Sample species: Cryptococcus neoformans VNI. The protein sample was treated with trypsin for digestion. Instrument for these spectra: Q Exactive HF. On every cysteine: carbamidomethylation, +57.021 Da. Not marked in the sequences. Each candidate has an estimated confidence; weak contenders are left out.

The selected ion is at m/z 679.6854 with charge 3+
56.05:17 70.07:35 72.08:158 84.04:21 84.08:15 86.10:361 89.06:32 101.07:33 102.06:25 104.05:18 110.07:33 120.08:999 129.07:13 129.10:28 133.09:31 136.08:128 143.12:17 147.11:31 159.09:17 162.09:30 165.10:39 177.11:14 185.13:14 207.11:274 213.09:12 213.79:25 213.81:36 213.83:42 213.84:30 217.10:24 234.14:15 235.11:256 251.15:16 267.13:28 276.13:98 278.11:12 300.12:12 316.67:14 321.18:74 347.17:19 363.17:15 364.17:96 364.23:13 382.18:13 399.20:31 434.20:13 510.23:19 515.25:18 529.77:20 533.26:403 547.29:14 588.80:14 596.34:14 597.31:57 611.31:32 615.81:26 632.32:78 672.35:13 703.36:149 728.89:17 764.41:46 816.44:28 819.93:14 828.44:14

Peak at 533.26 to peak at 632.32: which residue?
The interval measures 99.06 and matches valine (V), residue mass 99.07.

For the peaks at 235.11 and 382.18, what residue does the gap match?
A residue mass of 147.07, that of phenylalanine (F), matches the observed gap of 147.07.

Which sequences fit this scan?
FSFQALLHNYLAVPDSSK
How sure: high
Alternatives: nothing close

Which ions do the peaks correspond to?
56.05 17 unassigned
70.07 35 imm. P
72.08 158 imm. V
84.04 21 imm. Q-NH3
84.08 15 imm. K-NH3
86.10 361 imm. L/I
89.06 32 unassigned
101.07 33 imm. Q
102.06 25 unassigned
104.05 18 unassigned
110.07 33 imm. H
120.08 999 imm. F
129.07 13 unassigned
129.10 28 y1-H2O
133.09 31 unassigned
136.08 128 imm. Y
143.12 17 unassigned
147.11 31 y1
159.09 17 unassigned
162.09 30 unassigned
165.10 39 unassigned
177.11 14 unassigned
185.13 14 internal-AL
207.11 274 a2
213.09 12 internal-PD
213.79 25 unassigned
213.81 36 unassigned
213.83 42 unassigned
213.84 30 unassigned
217.10 24 b2-H2O
234.14 15 y2
235.11 256 b2
251.15 16 internal-LH
267.13 28 y5 2+
276.13 98 internal-FQ
278.11 12 internal-NY
300.12 12 internal-PDS
316.67 14 y6 2+
321.18 74 y3
347.17 19 internal-FQA
363.17 15 internal-SFQ
364.17 96 b3-H2O
364.23 13 internal-LLH
382.18 13 b3
399.20 31 unassigned
434.20 13 internal-SFQA
510.23 19 b4
515.25 18 y5-H2O
529.77 20 b9 2+
533.26 403 y5
547.29 14 unassigned
588.80 14 unassigned
596.34 14 unassigned
597.31 57 unassigned
611.31 32 b10 2+
615.81 26 y11 2+
632.32 78 y6
672.35 13 y12 2+
703.36 149 y7
728.89 17 y13 2+
764.41 46 y14 2+
816.44 28 y8
819.93 14 y15-NH3 2+
828.44 14 y15 2+

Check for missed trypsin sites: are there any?
No site was missed.

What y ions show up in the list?
y1, y2, y3, y5, y6, y7, y8, y11, y12, y13, y14 and y15.

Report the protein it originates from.
Glucose-6-phosphate 1-epimerase (CNAG_07559, J9VQU0), residues 146 to 163.

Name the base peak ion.
For m/z 120.08, the assignment is imm. F: the immonium ion of phenylalanine.